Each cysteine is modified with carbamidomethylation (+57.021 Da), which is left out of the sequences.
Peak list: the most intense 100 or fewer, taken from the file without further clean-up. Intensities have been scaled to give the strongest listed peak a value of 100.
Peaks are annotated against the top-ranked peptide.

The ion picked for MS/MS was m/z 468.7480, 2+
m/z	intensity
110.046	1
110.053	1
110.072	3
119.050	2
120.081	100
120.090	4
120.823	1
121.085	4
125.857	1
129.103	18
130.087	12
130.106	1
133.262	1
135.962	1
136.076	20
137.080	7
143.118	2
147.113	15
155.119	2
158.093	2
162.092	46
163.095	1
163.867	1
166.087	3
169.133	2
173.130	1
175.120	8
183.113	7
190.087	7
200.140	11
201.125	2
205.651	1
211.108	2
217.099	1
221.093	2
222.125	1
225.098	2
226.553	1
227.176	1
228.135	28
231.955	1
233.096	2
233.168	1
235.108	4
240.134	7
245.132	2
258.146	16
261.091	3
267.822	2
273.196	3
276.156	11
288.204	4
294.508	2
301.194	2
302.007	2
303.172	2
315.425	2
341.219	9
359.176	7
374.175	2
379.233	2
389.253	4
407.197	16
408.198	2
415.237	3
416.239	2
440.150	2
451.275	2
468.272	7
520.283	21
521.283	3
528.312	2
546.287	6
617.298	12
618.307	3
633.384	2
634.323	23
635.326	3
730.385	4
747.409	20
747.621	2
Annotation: imm. F 120.081; a1 162.092; internal LN 228.135; y5 634.323; y4 520.283; y6 747.409; y1-H2O 129.103; y3 407.197; y2-H2O 258.146; y1 147.113; y5-NH3 617.298; y1-NH3 130.087; internal LN-CO 200.140; y2 276.156; internal LNL 341.219; b1 190.087; internal NLM 359.176; y6-NH3 730.385; imm. F isotope 121.085; y5 isotope 635.326; y4 isotope 521.283; internal ME 261.091; b2 303.172; internal ME-CO 233.096; internal LME 374.175; y3 isotope 408.198; internal LM 245.132; a1 isotope 163.095; y1-H2O isotope 130.106
Proposed sequence: [Acetyl]-FLNLMEK
P(correct): 0.99
Alternative assignments: nothing close
Modifications: acetylation on the N-terminus; Molecular formula: C43H69N9O12S; Precursor error: +3.0 ppm; Observed mass: 935.481 Da

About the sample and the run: Sample organism: Homo sapiens. The fragments were produced by HCD.